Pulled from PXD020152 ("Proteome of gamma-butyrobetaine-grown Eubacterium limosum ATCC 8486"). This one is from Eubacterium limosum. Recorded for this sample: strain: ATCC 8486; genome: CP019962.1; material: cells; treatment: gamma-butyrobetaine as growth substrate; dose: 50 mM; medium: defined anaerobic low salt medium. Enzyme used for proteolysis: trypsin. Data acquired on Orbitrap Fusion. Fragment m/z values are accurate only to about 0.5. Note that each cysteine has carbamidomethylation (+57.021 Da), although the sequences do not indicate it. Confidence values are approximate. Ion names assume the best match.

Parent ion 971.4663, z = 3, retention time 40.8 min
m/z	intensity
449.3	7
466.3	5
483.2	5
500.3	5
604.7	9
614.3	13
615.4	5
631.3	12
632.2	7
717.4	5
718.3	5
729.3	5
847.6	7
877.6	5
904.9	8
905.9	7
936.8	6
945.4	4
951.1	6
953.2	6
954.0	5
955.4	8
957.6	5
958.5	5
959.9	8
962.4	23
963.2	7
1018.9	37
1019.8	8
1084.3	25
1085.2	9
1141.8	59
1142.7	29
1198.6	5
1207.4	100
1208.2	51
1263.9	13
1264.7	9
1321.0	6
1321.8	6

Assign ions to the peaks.
  1207.4 y(21)^2
  1141.8 y(20)^2
  1018.9 y(18)^2
  1084.3 y(19)^2
  962.4 y(17)^2 or a(9)
  614.3 y(6)
  1263.9 y(22)^2
  631.3 b(6)
  604.7 y(11)^2
  904.9 y(16)^2
  847.6 y(15)^2
  483.2 b(5)-NH3
  957.6 y(9)
  615.4 y(6)+i

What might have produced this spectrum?
GTNNLMDMINDMELIHIDIDPAEIGK (prob. 99%)

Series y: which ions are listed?
y6, y9, y11, y15, y16, y18, y19, y20, y21 and y22.

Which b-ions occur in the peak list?
b6.

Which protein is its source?
Acetolactate synthase (B2M23_10110, A0AAC9QXK5), residues 282 to 307 (shared; other genes: 2).

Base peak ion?
The signal at m/z 1207.4 corresponds to y(21)^2, namely the last 21 residues (MDMINDMELIHIDIDPAEIGK), charge 2+.